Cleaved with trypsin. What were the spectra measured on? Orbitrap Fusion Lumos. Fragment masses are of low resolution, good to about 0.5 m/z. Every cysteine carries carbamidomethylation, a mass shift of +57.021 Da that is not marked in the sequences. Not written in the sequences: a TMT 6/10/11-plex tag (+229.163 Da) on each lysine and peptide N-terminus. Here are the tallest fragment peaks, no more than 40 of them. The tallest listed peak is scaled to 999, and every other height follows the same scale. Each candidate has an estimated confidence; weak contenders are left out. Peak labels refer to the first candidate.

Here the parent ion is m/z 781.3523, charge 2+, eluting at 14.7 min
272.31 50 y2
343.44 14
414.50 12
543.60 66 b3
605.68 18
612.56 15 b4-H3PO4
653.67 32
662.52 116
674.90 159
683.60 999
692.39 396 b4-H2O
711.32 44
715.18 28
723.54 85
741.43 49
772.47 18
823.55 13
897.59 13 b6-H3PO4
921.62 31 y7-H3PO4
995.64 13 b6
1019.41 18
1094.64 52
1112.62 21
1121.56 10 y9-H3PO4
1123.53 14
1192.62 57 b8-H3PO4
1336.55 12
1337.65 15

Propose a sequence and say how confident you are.
  LAES(ph)REQS(ph)PR	secure